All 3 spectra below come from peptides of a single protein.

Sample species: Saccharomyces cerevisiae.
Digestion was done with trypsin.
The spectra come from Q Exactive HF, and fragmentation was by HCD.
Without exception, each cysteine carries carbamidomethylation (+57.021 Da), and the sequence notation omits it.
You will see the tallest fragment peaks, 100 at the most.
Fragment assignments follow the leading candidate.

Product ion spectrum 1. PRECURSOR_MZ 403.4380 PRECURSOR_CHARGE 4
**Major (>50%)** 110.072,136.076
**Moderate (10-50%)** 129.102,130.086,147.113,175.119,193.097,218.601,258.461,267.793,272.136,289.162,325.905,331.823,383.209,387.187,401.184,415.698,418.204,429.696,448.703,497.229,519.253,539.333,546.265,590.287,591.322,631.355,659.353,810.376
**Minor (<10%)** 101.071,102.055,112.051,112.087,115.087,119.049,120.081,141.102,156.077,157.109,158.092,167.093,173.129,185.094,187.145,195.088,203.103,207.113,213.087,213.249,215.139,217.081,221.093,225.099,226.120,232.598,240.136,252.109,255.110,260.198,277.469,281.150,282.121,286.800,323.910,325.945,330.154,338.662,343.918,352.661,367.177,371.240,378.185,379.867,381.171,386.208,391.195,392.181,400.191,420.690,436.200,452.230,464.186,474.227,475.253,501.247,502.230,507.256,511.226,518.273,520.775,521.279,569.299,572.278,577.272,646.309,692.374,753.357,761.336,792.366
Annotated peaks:
175.119  y1 +R
289.162  y2 +N
418.204  y3 +E
519.253  y4 +T
590.287  y5 +A
753.357  y6 +Y
810.376  y7 +G
213.087  b2 +PD
464.186  b5 +GGH
232.598  b5^2
577.272  b6 +L
401.184  b8^2 +SH
267.793  b8^3
429.696  b9^2 +G
286.800  b9^3
511.226  b10^2 +Y
157.109  y1-H2O
158.092  y1-NH3
272.136  y2-NH3
400.191  y3-H2O
501.247  y4-H2O
502.230  y4-NH3
572.278  y5-H2O
792.366  y7-H2O
392.181  b8-H2O^2
420.690  b9-H2O^2
185.094  a2
167.093  internal GH-CO
193.097  internal GY-CO
195.088  internal GH
221.093  internal GY
225.099  internal SH
252.109  internal GGH
282.121  internal SHG
102.055  imm(E)
110.072  imm(H)
112.087  imm(R-NH3)
136.076  imm(Y)
Best candidate: PDGGHLSHGYATENR
Posterior probability: 99%
Other possibilities: none in contention

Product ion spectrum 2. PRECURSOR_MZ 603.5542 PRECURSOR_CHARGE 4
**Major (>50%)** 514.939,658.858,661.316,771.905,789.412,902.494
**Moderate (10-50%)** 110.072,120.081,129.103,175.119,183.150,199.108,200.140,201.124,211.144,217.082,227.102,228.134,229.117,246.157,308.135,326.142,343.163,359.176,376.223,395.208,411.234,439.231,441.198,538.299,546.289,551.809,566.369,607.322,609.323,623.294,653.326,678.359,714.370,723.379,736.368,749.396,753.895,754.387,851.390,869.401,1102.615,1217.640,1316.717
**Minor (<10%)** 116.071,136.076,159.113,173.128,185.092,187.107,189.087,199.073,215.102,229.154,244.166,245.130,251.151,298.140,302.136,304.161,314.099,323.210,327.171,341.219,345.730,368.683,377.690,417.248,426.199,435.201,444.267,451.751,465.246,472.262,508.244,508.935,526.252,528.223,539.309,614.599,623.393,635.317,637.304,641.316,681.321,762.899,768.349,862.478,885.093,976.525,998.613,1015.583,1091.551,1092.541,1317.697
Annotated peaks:
175.119  y1 +R
304.161  y2 +E
417.248  y3 +I
546.289  y4 +E
661.316  y5 +D
789.412  y6 +K
395.208  y6^2
902.494  y7 +I
451.751  y7^2
1015.583  y8 +I
1102.615  y9 +S
551.809  y9^2
1217.640  y10 +D
609.323  y10^2
1316.717  y11 +V
658.858  y11^2
723.379  y12^2 +E
771.905  y13^2 +P
514.939  y13^3
189.087  b2 +TS
326.142  b3 +H
439.231  b4 +L
538.299  b5 +V
653.326  b6 +D
327.171  b6^2
377.690  b7^2 +T
869.401  b8 +D
435.201  b8^2
714.370  y12-H2O^2
762.899  y13-H2O^2
308.135  b3-H2O
635.317  b6-H2O
736.368  b7-H2O
368.683  b7-H2O^2
851.390  b8-H2O
426.199  b8-H2O^2
411.234  a4
173.128  internal SI-CO
187.107  internal VD-CO
199.073  internal DT-H2O
199.108  internal PE-CO
201.124  internal SI
215.102  internal VD
217.082  internal DT
227.102  internal PE
229.117  internal EV
251.151  internal HL
302.136  internal VDS
441.198  internal DPEV
465.246  internal HLVD
641.316  internal PEVDSI
110.072  imm(H)
Best candidate: TSHLVDTDPEVDSIIKDEIER
Posterior probability: 99%
Other possibilities: none in contention

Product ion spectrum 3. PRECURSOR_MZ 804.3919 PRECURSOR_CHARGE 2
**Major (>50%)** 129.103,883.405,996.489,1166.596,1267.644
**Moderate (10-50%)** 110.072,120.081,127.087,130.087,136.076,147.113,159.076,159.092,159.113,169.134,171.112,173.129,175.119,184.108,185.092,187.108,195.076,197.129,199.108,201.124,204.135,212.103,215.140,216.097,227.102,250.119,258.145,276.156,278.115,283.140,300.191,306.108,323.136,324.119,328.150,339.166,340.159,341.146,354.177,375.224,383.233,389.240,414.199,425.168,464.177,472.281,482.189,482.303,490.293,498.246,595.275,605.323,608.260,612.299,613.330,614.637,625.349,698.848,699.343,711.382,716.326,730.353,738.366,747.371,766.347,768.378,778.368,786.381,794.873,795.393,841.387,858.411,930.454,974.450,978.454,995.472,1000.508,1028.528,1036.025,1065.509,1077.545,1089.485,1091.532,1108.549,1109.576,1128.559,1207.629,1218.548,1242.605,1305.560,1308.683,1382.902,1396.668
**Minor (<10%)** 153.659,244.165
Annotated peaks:
147.113  y1 +K
276.156  y2 +E
389.240  y3 +L
768.378  y6 +YDT
883.405  y7 +D
996.489  y8 +I
1109.576  y9 +I
1166.596  y10 +G
1267.644  y11 +T
698.848  y12^2 +E
747.371  y13^2 +P
212.103  b2 +NP
341.146  b3 +E
612.299  b6 +TGI
129.103  y1-H2O
130.087  y1-NH3
258.145  y2-H2O
472.281  y4-H2O
738.366  y13-H2O^2
195.076  b2-NH3
323.136  b3-H2O
324.119  b3-NH3
425.168  b4-NH3
482.189  b5-NH3
595.275  b6-NH3
184.108  a2
795.393  precursor-H2O^2
159.076  internal TG
171.112  internal GI
197.129  internal TL-H2O
199.108  internal PE-CO
215.140  internal TL
227.102  internal PE
328.150  internal PET
136.076  imm(Y)
Best candidate: NPETGIIDYDTLEK
Posterior probability: 99%
Other possibilities: none in contention

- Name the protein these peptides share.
  Serine hydroxymethyltransferase, cytosolic (SHM2, P37291).

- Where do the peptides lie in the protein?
  TSHLVDTDPEVDSIIKDEIER (14-34), PDGGHLSHGYATENR (135-149), NPETGIIDYDTLEK (166-179).

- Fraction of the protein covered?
  11% of the protein: 50 of 469 residues.